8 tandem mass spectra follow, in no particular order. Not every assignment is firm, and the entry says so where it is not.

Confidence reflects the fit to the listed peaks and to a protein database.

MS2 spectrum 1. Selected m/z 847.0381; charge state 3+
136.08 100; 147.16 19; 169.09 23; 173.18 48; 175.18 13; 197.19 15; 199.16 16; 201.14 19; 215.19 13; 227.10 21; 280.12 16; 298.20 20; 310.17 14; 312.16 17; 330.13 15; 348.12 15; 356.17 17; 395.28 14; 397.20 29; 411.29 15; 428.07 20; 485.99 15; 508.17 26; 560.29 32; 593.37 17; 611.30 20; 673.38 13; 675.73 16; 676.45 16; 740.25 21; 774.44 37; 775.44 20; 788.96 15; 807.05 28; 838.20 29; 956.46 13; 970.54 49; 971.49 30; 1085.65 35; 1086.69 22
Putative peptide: SLPEES[Phospho]GEETDTVDPVTLYSYK (30%); or SLPEESGEETDT[Phospho]VDPVTLYSYK (30%); or SLPEESGEET[Phospho]DTVDPVTLYSYK (25%)
The doubt is over which residue is modified.
Source protein: Inter-alpha-trypsin inhibitor heavy chain H2 (Itih2, Q61703)
Matched peaks (top candidate): imm. Y = 136.08, y1 = 147.16, a2 = 173.18, y3 2+ = 199.16, b2 = 201.14, b3-H2O = 280.12, b3 = 298.20, y2 = 310.17, y3 = 397.20, y8 2+ = 485.99, y4 = 560.29, y5 = 673.38, y6 = 774.44, y6 isotope = 775.44, y14-H2O 2+ = 807.05, y8 = 970.54, y8 isotope = 971.49, y9 = 1085.65, y9 isotope = 1086.69

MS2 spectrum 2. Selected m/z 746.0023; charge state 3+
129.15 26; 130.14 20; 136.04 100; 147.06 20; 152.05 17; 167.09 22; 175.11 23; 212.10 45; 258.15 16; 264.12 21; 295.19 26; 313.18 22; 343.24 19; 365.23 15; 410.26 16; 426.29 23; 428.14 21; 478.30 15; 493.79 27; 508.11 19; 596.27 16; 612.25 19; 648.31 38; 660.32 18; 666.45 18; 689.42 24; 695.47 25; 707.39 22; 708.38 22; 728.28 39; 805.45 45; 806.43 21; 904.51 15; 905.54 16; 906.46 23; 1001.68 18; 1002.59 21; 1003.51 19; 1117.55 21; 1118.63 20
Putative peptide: no peptide assigned

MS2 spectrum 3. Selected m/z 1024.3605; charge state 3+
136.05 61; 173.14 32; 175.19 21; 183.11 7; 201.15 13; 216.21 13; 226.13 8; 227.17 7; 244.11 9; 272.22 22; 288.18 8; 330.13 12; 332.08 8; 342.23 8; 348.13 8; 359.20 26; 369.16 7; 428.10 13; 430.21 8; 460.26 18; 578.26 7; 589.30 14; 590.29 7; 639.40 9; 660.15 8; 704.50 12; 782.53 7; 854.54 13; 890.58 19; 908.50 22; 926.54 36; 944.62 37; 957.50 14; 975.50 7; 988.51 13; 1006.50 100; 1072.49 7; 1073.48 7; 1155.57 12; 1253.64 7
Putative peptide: none found

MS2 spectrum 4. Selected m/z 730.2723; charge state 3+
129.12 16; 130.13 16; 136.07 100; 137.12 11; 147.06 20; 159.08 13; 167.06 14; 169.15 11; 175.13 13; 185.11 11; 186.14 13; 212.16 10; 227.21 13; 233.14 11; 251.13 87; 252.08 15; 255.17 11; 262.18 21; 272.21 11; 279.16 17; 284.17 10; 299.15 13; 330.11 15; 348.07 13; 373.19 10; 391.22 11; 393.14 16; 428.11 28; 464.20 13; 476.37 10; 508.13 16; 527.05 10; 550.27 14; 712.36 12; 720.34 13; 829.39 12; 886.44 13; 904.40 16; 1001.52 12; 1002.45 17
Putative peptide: DYNASASTIS[Phospho]PPSS[Phospho]MEEDK (40%); or DYNASAS[Phospho]TISPPSS[Phospho]MEEDK (15%); or DYNAS[Phospho]ASTISPPSS[Phospho]MEEDK (15%); or DYNASAST[Phospho]ISPPSS[Phospho]MEEDK (10%)
The doubt is over which residue is modified.
Matched peaks (top candidate): y1-H2O = 129.12, imm. Y = 136.07, y1 = 147.06, a2 = 251.13, y2 = 262.18, b2 = 279.16, y3-H2O = 373.19, y3 = 391.22, b3 = 393.14, b4 = 464.20, y9 2+ = 550.27, y6-H3PO4 = 720.34, y8-H3PO4 = 904.40, y8 = 1002.45

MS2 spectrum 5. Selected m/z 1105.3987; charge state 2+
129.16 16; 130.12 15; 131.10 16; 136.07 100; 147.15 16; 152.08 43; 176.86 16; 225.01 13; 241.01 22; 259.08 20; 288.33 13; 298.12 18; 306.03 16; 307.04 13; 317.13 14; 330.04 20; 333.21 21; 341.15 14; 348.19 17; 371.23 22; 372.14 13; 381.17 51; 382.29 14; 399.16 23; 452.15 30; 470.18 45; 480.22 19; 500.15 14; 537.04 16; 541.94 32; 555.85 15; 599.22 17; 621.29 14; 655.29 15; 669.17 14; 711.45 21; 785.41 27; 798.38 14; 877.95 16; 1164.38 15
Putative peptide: unidentified

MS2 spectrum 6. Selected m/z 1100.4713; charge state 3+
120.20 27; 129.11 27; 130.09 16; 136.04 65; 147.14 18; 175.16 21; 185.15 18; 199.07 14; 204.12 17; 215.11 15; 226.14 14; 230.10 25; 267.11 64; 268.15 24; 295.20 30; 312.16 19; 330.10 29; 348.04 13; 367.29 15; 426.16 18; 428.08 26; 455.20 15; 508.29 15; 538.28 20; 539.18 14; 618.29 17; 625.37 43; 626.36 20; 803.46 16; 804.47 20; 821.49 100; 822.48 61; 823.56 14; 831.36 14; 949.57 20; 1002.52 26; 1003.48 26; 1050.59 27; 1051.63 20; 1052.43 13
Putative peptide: unassigned

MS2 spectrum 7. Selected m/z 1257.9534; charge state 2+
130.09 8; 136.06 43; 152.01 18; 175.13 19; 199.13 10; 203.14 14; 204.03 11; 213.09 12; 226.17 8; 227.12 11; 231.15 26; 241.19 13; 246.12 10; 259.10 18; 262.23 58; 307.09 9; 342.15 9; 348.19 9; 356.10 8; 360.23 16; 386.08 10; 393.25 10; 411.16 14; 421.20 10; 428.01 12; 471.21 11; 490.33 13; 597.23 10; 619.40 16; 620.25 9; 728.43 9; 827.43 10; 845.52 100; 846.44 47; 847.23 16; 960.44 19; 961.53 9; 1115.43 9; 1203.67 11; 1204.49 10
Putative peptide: not identified

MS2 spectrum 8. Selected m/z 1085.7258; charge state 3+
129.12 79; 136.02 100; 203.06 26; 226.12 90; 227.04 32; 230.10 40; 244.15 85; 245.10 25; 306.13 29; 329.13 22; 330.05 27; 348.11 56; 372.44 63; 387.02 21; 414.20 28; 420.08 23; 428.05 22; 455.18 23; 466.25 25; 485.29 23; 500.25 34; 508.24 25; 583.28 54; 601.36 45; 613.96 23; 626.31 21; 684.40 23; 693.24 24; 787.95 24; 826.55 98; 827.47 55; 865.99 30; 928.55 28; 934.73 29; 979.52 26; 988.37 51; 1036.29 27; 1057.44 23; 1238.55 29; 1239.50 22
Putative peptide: unknown

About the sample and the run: Sampled organism(s): Mus musculus. Mass spectrometer: Orbitrap Fusion Lumos. Fragment tolerance: 0.5 m/z.